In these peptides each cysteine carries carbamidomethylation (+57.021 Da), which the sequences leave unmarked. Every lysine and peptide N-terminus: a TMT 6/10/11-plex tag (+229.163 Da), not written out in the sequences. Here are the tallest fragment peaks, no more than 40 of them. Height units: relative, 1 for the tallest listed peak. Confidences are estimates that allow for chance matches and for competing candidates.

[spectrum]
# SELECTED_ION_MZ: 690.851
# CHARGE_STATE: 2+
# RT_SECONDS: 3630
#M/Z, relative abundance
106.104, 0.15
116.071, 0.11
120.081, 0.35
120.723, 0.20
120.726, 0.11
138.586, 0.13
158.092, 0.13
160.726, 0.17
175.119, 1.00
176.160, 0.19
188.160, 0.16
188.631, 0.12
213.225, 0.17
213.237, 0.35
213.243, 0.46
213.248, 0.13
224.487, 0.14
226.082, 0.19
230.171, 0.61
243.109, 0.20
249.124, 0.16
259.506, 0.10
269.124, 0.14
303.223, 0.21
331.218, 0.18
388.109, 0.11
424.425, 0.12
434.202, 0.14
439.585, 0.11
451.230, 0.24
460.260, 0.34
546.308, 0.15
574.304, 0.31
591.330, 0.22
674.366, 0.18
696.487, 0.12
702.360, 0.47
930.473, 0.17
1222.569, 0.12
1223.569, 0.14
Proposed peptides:
  TENQVEFER: near certain, 99%
PTMs: only the fixed ones | Chemical formula: C56[13C]4H94N15[15N]O21 | Theoretical neutral mass: 1379.6884 Da | Matched intensity: 53% | Backbone bonds with an ion: 6 of 8 | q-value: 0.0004 | Source protein: EG:115C2.6 protein (Hinfp, O77260) | Residues whose order the peaks leave open: V5-E6, F7-E8
Ions assigned: y1+ 175.119, tag ion 230.171, b4+ 702.360, imm(F) 120.081, b2+ 460.260, b3+ 574.304, y3+ 451.230, a1+ 303.223, internal NQ 243.109, a4+ 674.366, b1+ 331.218, b6+ 930.473, a3+ 546.308, y3-NH3+ 434.202, y1-NH3+ 158.092

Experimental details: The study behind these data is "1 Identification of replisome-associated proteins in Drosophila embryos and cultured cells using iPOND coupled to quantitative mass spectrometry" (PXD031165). The sample material stems from Drosophila melanogaster. Sample details: material: whole embryos; time: 3-5 h after egg laying (post-MZT); extract: iPOND streptavidin pull-down of EdU-labelled nascent chromatin; multiplexed conditions: EdU pulse and thymidine chase replicates. Digestion of the proteins employed trypsin. The method of fragmentation was HCD.